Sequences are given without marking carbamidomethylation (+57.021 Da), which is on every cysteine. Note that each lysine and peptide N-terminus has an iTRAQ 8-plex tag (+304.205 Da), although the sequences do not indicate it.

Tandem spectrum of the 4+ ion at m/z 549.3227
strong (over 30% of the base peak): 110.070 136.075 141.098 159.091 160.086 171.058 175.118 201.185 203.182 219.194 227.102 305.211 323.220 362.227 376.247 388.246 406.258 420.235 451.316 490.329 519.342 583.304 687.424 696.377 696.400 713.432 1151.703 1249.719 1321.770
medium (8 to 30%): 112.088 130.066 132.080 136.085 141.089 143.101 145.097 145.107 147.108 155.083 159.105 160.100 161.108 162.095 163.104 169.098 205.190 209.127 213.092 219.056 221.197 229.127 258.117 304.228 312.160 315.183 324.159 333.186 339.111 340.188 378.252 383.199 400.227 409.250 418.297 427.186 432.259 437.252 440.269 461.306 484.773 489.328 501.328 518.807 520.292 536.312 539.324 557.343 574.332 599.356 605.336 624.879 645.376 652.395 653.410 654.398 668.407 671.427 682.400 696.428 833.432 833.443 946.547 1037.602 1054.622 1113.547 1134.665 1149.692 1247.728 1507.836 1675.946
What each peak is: 175.12 [y1+ +R]; 713.43 [y6+]; 1054.62 [y9+ +EIV]; 1151.70 [y10+ +P]; 624.88 [y11++ +P]; 420.24 [b1+ +D]; 583.30 [b2+ +Y]; 696.38 [b3+ +L]; 833.44 [b4+ +H]; 946.55 [b5+ +L]; 599.36 [y5-NH3+]; 696.43 [y6-NH3+]; 1037.60 [y9-NH3+]; 518.81 [y9-H2O++]; 1134.67 [y10-NH3+]; 340.19 [internal PEI]; 539.32 [internal PATLR]; 110.07 [H immonium]; 112.09 [R-NH3 immonium]; 136.08 [Y immonium]; 305.21 [intact tag]
Top candidate: DYLHLPPEIVPATLRR (prob. 99%)
Modified residues: only the fixed ones
Error: +1.8 ppm
Bonds covered: 9 of 15
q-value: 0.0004
Precursor neutral mass: 2193.262 Da
Residues whose order the peaks leave open: E8-V10, P11-R15

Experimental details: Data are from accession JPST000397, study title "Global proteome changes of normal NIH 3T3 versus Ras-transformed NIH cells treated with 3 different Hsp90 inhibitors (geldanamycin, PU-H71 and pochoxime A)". The sample was obtained from Mus musculus. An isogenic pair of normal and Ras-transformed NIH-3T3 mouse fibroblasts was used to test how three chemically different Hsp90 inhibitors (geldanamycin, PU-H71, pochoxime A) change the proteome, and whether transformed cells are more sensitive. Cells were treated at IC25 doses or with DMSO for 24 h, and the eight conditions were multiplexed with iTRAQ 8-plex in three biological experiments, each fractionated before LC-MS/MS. Sample conditions: material: cultured fibroblast cells; time: 24 h treatment; medium: DMEM with 10% fetal bovine serum; mixed in run: normal NIH-3T3 and Ras-transformed NIH-3T3 cells treated with vehicle (DMSO), geldanamycin, PU-H71 or pochoxime A. Protease: trypsin. The instrument was TripleTOF 5600.